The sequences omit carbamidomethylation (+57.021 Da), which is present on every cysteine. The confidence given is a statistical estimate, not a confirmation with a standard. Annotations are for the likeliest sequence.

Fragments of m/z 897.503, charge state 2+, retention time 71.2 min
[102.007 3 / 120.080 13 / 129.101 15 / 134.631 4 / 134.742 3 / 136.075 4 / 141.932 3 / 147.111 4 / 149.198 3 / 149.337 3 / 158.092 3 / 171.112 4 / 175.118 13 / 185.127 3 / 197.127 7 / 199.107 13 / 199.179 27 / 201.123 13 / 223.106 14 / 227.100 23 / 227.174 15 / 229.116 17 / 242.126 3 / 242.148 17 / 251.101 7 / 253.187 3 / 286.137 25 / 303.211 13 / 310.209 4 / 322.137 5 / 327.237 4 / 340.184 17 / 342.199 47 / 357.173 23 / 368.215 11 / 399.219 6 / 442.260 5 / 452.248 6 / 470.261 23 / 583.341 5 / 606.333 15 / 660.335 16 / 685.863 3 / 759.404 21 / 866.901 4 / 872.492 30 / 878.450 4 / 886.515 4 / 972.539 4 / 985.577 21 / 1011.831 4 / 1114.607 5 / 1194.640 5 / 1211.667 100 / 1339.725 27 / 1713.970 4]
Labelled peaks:
| m/z | ion |
|---|---|
| 175.118 | y1+ |
| 303.211 | y2+ |
| 660.335 | y5+ |
| 759.404 | y6+ |
| 872.492 | y7+ |
| 985.577 | y8+ |
| 1114.607 | y9+ |
| 1211.667 | y10+ |
| 606.333 | y10++ |
| 1339.725 | y12+ |
| 227.174 | b2+ |
| 342.199 | b3+ |
| 583.341 | b6+ |
| 158.092 | y1-NH3+ |
| 1194.640 | y10-NH3+ |
| 199.179 | a2+ |
| 171.112 | int. LG |
| 199.107 | int. PE-CO |
| 201.123 | int. LD-CO |
| 227.100 | int. PE |
| 229.116 | int. LD |
| 242.148 | int. LGA |
| 286.137 | int. DLG |
| 340.184 | int. PEI |
| 357.173 | int. DLGA |
| 399.219 | int. LDLG |
Plausible peptides: {"LLDLGAPEIIVNNEKR": "99%"}
Formula: C79H136N22O25
Matched intensity: 74%
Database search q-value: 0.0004
Protein match: DNA-directed RNA polymerase subunit beta' (rpoC, Q8CJT1)
Protein positions: 357-372
Precursor neutral mass: 1792.991 Da

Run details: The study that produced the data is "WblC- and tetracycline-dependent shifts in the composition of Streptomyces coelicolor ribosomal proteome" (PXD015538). The sample analysed here came from Streptomyces coelicolor A3(2). Sample conditions: strain: A3(2); material: 70S ribosome fraction; genotype: wblC deletion mutant; treatment: tetracycline; dose: 0.25 µg/ml; time: 2 h. The proteins underwent trypsin digestion. Instrument = Q Exactive; fragmentation = HCD.